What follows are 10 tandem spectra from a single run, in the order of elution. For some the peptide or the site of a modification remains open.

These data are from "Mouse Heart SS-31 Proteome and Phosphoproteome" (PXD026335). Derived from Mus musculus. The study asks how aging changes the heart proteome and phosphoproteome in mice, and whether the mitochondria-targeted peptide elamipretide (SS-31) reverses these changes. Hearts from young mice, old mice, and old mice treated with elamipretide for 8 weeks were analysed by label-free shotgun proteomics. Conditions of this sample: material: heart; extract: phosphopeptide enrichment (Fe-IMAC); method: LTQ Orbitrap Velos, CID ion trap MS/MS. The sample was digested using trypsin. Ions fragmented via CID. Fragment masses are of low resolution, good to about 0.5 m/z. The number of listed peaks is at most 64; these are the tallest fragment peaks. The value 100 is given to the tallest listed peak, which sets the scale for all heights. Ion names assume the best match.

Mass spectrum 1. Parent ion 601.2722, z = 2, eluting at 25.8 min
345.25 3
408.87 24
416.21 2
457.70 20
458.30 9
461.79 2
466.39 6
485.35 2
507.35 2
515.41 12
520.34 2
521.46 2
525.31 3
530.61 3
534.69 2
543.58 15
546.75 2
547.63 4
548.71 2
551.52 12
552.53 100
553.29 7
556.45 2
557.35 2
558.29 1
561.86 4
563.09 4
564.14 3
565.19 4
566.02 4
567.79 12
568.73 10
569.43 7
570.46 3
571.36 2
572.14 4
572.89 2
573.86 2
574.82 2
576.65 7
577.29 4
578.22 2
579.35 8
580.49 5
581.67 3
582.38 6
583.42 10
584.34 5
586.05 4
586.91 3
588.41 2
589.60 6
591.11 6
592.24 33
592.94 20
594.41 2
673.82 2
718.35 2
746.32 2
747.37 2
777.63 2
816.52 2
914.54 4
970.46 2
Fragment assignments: 345.25 y3, 579.35 y5, 746.32 y6, 914.54 y8, 457.70 y8++, 515.41 y9++, 970.46 b9, 816.52 y8-H3PO4, 408.87 y8-H3PO4++, 525.31 b6-H3PO4, 552.53 parent-H3PO4++, 592.24 parent-H2O++
Putative IDs:
- ATDPAS(+79.97)PHIGR (0.90)

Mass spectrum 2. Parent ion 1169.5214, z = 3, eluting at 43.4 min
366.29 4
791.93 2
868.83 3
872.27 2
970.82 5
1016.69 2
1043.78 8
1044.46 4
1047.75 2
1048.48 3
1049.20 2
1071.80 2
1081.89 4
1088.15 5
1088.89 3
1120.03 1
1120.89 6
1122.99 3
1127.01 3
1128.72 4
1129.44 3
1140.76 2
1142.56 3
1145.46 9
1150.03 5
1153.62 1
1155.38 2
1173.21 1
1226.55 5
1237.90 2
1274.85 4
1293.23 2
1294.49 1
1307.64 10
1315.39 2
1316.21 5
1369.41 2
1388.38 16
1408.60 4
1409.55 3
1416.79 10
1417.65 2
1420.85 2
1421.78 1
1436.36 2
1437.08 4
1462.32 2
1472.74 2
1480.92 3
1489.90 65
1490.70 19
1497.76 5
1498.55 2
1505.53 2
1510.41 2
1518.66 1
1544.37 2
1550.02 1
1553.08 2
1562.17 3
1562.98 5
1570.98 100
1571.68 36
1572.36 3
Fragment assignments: -
Putative IDs: no peptide assigned

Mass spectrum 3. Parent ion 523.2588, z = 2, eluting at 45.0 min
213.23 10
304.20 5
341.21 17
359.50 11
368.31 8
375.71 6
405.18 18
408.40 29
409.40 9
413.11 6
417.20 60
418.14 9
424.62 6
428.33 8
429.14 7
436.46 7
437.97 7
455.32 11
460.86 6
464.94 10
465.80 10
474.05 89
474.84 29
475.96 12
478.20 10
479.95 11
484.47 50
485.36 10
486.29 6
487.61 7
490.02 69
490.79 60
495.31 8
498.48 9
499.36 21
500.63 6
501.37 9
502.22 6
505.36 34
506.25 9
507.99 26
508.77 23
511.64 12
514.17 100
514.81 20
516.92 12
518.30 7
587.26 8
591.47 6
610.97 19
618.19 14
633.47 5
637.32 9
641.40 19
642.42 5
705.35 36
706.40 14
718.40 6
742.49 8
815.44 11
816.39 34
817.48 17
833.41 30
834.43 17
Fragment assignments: 455.32 y3, 618.19 y4, 705.35 y5, 833.41 y6, 417.20 y6++, 213.23 b2, 341.21 b3, 428.33 b4, 591.47 b5, 304.20 y5-H3PO4++, 368.31 y6-H3PO4++, 514.17 parent-H2O++, 706.40 y5 13C, 834.43 y6 13C
Putative IDs:
- VIQSYS(+79.97)IR (0.70)

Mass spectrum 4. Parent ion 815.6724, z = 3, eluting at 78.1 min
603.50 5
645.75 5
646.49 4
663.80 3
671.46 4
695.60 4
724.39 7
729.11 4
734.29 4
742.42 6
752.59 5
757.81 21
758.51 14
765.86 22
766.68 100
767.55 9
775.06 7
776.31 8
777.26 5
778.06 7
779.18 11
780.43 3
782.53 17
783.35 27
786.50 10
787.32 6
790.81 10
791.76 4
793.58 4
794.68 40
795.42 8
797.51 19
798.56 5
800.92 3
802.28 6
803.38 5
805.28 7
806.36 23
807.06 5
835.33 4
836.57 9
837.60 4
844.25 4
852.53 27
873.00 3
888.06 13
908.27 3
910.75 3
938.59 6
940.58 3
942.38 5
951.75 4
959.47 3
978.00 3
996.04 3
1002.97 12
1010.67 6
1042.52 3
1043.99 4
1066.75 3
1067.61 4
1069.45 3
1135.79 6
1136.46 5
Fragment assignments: 942.38 y8, 852.53 y15++, 888.06 y16++, 1002.97 y18++, 742.42 b7, 783.35 parent-H3PO4+++
Putative IDs:
- (-17.03)-QEAEETAPDLSEGYS(+79.97)TADELAR (0.60)
- (-17.03)-QEAEETAPDLSEGYST(+79.97)ADELAR (0.10)
- (-17.03)-QEAEETAPDLS(+79.97)EGYSTADELAR (0.05)
These differ only in where the modification sits.

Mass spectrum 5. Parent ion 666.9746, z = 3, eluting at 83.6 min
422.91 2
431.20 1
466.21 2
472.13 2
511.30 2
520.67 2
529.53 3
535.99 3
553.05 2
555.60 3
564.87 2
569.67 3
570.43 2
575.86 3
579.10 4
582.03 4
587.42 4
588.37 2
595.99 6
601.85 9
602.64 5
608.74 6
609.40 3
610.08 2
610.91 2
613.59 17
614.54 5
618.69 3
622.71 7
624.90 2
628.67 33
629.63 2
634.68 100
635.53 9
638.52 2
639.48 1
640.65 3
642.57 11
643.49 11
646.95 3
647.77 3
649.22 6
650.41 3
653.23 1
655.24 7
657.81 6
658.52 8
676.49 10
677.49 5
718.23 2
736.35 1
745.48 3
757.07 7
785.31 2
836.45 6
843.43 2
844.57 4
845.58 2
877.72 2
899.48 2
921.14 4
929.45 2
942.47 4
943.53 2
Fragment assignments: 466.21 y4, 676.49 y6, 942.47 y8, 745.48 y7-H3PO4, 844.57 y8-H3PO4, 613.59 b12-H3PO4++, 634.68 parent-H3PO4+++, 677.49 y6 13C, 845.58 y8-H3PO4 13C, 943.53 y8 13C
Putative IDs:
- ASSGKSS(+79.97)PFKVS(+79.97)PLSFGR (0.50)
- ASSGKS(+79.97)SPFKVS(+79.97)PLSFGR (0.35)
- ASS(+79.97)GKSSPFKVS(+79.97)PLSFGR (0.05)
These differ only in where the modification sits.

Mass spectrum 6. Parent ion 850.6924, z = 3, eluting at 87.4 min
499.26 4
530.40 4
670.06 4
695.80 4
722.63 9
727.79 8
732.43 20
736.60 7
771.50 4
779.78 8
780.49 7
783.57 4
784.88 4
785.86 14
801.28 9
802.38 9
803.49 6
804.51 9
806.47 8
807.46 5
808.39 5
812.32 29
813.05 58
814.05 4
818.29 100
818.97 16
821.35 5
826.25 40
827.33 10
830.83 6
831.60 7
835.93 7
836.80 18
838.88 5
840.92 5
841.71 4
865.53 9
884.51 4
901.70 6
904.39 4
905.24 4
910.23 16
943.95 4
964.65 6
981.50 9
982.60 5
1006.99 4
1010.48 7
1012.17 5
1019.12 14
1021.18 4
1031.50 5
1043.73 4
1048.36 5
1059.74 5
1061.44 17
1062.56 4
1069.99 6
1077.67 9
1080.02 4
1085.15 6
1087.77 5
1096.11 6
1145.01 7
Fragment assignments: -
Putative IDs: unidentified

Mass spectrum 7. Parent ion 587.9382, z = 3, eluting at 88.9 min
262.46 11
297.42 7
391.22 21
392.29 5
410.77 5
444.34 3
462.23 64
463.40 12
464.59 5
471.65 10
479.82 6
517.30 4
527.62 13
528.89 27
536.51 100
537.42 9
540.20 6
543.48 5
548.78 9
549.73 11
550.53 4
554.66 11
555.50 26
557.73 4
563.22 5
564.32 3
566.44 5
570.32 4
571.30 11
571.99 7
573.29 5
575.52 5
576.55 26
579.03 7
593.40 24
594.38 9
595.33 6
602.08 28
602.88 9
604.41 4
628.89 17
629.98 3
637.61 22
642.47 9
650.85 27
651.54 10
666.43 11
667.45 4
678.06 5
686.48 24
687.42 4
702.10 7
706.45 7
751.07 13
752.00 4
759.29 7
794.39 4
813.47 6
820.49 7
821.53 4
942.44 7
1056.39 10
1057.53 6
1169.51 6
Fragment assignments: 262.46 y2, 391.22 y3, 462.23 y4, 593.40 y5, 706.45 y6, 820.49 y7, 410.77 y7++, 548.78 y9++, 666.43 b5, 813.47 b6, 942.44 b7, 471.65 b7++, 1056.39 b8, 528.89 b8++, 1169.51 b9, 650.85 b10++, 686.48 b11++, 751.07 b12++, 444.34 y4-H2O, 479.82 b8-H3PO4++, 536.51 b9-H3PO4++, 576.55 b9-H2O++, 602.08 b10-H3PO4++, 637.61 b11-H3PO4++, 702.10 b12-H3PO4++, 555.50 parent-H3PO4+++, 392.29 y3 13C, 463.40 y4 13C, 594.38 y5 13C, 667.45 b5 13C, 821.53 y7 13C, 1057.53 b8 13C
Putative IDs:
- RLS(+79.97)TQFENLMAESR (0.75)
- RLST(+79.97)QFENLMAESR (0.20)
These differ only in where the modification sits.

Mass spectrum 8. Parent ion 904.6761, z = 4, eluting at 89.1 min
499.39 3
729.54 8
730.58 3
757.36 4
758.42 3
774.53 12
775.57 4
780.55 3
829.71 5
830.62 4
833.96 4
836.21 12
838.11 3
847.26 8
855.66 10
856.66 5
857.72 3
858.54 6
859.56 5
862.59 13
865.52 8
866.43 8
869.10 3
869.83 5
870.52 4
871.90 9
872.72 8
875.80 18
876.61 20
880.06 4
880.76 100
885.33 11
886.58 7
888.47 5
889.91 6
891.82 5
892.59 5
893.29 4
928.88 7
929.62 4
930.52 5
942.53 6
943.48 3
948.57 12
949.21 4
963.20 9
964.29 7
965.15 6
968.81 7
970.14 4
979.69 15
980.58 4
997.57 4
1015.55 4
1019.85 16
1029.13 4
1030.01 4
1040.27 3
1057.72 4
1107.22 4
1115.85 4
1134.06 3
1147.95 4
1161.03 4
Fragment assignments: 499.39 y5, 729.54 y7, 929.62 y9, 836.21 y15++, 885.33 y16++, 979.69 y18++, 774.53 b7, 730.58 y7 13C, 775.57 b7 13C
Putative IDs:
- VAEFNNVTPLSEEEVTSVKDM(+15.99)S(+79.97)PSAETEAPLAK (0.70)
- VAEFNNVTPLSEEEVTSVKDM(+15.99)SPS(+79.97)AETEAPLAK (0.10)
- VAEFNNVTPLSEEEVTS(+79.97)VKDM(+15.99)SPSAETEAPLAK (0.05)
These differ only in where the modification sits.

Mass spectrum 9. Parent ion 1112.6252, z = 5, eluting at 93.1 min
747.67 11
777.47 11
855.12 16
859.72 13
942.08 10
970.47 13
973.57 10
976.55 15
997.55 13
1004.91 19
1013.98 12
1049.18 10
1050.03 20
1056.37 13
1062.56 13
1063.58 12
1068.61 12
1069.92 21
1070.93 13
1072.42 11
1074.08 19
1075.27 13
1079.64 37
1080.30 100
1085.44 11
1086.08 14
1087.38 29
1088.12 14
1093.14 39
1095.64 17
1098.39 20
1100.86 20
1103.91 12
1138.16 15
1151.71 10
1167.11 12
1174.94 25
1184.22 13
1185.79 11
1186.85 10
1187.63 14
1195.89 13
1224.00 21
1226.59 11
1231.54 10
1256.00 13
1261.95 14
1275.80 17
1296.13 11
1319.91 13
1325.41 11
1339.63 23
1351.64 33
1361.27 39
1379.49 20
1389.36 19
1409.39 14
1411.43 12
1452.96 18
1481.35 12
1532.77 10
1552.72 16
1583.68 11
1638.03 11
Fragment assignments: -
Putative IDs: none found

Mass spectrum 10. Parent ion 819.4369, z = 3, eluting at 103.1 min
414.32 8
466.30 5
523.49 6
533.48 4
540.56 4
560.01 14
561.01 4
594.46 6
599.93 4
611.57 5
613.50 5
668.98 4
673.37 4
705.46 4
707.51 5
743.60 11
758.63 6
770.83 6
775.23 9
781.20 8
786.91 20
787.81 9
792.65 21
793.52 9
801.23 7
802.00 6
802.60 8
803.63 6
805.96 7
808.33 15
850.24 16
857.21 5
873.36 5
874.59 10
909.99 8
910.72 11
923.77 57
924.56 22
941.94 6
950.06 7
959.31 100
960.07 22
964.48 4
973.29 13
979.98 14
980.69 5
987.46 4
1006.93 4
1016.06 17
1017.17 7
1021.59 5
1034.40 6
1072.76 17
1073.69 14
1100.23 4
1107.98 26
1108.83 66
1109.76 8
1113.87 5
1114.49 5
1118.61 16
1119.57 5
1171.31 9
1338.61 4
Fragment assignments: 414.32 y4, 964.48 y9, 1118.61 y11, 560.01 y11++, 792.65 y16++, 850.24 y17++, 923.77 y18++, 959.31 y19++, 1072.76 y21++, 1107.98 y22++, 873.36 b8, 613.50 b12++, 1338.61 b13, 743.60 y16-H3PO4++, 801.23 y17-H3PO4++, 874.59 y18-H3PO4++, 909.99 y19-H3PO4++, 973.29 b20-H3PO4++, 786.91 parent-H3PO4+++, 1119.57 y11 13C
Putative IDs:
- LQANLAFDPAALLPGAS(+79.97)PKSPGLK (0.70)
- LQANLAFDPAALLPGASPKS(+79.97)PGLK (0.30)
These differ only in where the modification sits.